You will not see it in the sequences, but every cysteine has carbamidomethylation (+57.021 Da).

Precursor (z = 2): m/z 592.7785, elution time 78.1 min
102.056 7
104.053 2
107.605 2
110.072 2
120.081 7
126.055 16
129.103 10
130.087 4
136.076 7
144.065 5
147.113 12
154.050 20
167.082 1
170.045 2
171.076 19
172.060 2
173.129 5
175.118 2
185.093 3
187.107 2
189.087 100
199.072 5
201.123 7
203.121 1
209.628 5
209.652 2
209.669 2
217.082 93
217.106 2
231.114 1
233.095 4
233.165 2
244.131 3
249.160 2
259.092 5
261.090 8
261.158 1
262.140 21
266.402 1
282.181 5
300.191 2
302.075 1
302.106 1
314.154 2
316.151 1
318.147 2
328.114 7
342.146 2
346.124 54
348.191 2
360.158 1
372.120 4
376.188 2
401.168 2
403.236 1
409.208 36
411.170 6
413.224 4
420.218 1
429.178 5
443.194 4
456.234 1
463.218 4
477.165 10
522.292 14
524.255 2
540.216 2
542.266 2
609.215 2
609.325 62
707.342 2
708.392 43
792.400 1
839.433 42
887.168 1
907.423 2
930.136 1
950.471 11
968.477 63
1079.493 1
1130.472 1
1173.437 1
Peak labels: 147.113 is y1 +K, 262.140 is y2 +D, 409.208 is y3 +F, 522.292 is y4 +L, 609.325 is y5 +S, 708.392 is y6 +V, 839.433 is y7 +M, 420.218 is y7++, 968.477 is y8 +E, 217.082 is b2 +SE, 346.124 is b3 +E, 477.165 is b4 +M, 129.103 is y1-H2O, 130.087 is y1-NH3, 244.131 is y2-H2O, 950.471 is y8-H2O, 199.072 is b2-H2O, 328.114 is b3-H2O, 189.087 is a2, 173.129 is int. SL-CO, 187.107 is int. VS, 201.123 is int. SL, 203.121 is int. MV-CO, 231.114 is int. MV, 233.095 is int. EM-CO, 233.165 is int. LF-CO, 259.092 is int. EE, 261.090 is int. EM, 261.158 is int. LF, 282.181 is int. VSL-H2O, 300.191 is int. VSL, 318.147 is int. MVS, 342.146 is int. EMV-H2O, 348.191 is int. SLF, 360.158 is int. EMV, 376.188 is int. LFD, 463.218 is int. SLFD, 102.056 is imm E, 104.053 is imm M, 120.081 is imm F
Proposed sequence: SEEMVSLFDK
Estimated confidence: 99%
Modifications: none
Molecular formula: C51H81N11O19S
Calculated monoisotopic mass: 1183.5431 Da
Bond coverage: 8 of 9
Observed mass: 1183.542 Da
Order not fixed by the main ion series: S1-E2

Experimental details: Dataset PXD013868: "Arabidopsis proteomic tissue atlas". Sample source (organism): Arabidopsis thaliana. Recorded for this sample: strain: Columbia-0; genotype: wild type. The proteins were cleaved with trypsin. Instrument = Q Exactive HF; fragmentation = HCD.